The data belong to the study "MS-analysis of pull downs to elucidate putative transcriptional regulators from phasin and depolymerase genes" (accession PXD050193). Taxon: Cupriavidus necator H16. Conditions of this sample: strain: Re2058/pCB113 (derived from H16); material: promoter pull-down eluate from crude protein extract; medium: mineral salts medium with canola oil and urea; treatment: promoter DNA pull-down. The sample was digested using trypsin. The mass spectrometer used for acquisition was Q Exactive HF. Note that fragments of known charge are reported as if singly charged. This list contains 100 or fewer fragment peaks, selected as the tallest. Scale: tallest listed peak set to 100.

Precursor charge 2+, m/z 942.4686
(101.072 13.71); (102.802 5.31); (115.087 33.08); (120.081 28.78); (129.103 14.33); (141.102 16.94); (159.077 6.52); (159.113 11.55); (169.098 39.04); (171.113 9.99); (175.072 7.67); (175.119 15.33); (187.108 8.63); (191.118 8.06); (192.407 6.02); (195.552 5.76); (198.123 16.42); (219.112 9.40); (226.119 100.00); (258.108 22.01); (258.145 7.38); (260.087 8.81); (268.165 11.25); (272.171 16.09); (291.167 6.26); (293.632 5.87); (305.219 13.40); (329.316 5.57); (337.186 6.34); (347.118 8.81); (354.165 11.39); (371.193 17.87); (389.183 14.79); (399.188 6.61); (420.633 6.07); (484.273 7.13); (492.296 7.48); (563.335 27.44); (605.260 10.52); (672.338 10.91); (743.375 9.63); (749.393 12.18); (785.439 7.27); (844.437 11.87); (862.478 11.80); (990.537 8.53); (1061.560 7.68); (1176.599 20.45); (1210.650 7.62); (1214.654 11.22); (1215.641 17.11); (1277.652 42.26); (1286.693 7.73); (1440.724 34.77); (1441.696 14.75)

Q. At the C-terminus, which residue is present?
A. It is arginine (R).

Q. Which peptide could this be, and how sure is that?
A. FAPQYTDAQLADAGFLR (very high, 99%)

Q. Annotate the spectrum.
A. y1 175.119, y4 492.296, y5 563.335, y7 749.393, y8 862.478, y9 990.537, y10 1061.560, y11 1176.599, y12 1277.652, y13 1440.724, b2 219.112, a2 191.118, internal-ADA 258.108, internal-LADA 371.193, internal-PQY 389.183, internal-PQYTD 605.260, imm. Q 101.072, imm. F 120.081

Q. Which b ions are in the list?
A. b2.

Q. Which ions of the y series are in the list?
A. y1, y4, y5, y7, y8, y9, y10, y11, y12 and y13.

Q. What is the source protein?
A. Lysine--tRNA ligase (lysS, Q0KCG3), residues 341 to 357.